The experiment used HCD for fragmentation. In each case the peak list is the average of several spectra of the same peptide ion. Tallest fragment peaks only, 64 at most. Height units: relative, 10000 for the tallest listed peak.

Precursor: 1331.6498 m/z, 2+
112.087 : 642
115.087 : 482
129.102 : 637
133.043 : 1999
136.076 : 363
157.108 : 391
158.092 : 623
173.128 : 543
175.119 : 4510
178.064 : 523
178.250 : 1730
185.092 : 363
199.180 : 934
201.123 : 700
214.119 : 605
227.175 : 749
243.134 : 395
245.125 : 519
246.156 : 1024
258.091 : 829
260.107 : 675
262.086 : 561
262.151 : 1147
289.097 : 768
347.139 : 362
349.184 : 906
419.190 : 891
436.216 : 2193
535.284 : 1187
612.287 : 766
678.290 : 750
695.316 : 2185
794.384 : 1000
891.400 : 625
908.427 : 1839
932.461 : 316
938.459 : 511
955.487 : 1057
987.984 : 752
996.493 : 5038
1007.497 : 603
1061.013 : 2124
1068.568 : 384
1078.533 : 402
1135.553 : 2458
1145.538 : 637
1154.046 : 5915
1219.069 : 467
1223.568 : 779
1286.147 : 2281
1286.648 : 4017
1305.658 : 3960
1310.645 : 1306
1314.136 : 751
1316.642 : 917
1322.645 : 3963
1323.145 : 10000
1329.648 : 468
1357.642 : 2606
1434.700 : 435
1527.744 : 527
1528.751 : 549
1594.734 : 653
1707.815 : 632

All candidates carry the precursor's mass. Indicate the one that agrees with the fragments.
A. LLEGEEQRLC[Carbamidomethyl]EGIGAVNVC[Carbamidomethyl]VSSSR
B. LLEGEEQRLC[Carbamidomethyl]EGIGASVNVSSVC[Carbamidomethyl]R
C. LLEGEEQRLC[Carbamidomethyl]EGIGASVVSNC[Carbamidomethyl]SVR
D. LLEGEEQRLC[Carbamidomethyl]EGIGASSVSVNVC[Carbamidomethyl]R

A, which is LLEGEEQRLC[Carbamidomethyl]EGIGAVNVC[Carbamidomethyl]VSSSR. Matched b and y fragment ions: 24 for A, 17 for B, 17 for C and 17 for D.

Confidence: very strong
Annotation: 112.087 = imm R-17 | 133.043 = imm C(cam) | 157.108 = y1-18 | 158.092 = y1-17 | 175.119 = y1 | 199.180 = a2 | 214.119 = int VN | 227.175 = b2 | 243.134 = int LE | 245.125 = y2-17 | 260.107 = int VC[Carbamidomethyl] | 262.151 = y2 | 347.139 = int C[Carbamidomethyl]VS | 349.184 = y3 | 419.190 = y4-17 | 436.216 = y4 | 535.284 = y5 | 678.290 = y6-17 | 695.316 = y6 | 794.384 = y7 | 891.400 = y8-17 | 908.427 = y8 | 932.461 = y17^2 | 938.459 = b8-17 | 955.487 = b8 | 987.984 = y18-17^2 | 996.493 = y18^2 | 1007.497 = y9 | 1061.013 = y19^2 | 1068.568 = b9 | 1078.533 = y10 | 1135.553 = y11 | 1145.538 = y21-17^2 | 1154.046 = y21^2 | 1305.658 = y13 | 1322.645 = precursor-18^2 | 1323.145 = precursor-17^2 | 1329.648 = a11 | 1357.642 = b11 | 1434.700 = y14 | 1527.744 = b13 | 1528.751 = b13 M+1 | 1594.734 = y15 | 1707.815 = y16